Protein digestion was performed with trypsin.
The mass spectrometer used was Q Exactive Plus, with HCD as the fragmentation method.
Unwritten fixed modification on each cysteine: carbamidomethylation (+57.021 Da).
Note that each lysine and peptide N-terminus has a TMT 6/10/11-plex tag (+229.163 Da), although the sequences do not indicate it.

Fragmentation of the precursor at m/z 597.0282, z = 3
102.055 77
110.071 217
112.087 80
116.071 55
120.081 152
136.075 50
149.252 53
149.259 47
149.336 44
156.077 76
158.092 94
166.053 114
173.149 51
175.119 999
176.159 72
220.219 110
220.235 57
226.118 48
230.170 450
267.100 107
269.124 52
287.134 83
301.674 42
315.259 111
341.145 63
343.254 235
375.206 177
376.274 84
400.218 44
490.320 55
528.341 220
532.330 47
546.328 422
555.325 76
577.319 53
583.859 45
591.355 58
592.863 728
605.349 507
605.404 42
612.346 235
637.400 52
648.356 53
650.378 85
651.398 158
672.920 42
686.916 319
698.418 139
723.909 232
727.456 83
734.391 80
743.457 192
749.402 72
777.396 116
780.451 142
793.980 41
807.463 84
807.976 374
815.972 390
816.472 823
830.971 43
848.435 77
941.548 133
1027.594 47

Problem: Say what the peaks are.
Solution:
175.119,y1
698.418,y6
528.341,y7^2+
592.863,y8^2+
650.378,y9^2+
723.909,y10^2+
343.254,b1
490.320,b2
605.349,b3
734.391,b4
546.328,b5^2+
651.398,b7^2+
686.916,b8^2+
743.457,b9^2+
807.976,b10^2+
158.092,y1-NH3
287.134,y2-NH3
400.218,y3-NH3
583.859,y8-H2O^2+
315.259,a1
591.355,precursor-NH3^3+
749.402,internal FDEK
102.055,Imm-E
112.087,Imm-R-NH3
120.081,Imm-F
230.170,whole tag

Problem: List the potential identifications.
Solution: LFDEKPLALER (99%)

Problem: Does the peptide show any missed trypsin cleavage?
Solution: Zero missed sites.

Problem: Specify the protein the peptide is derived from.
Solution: LysR family transcriptional regulator (E8L03_05620, A0ABX6NDM1), residues 148 to 158.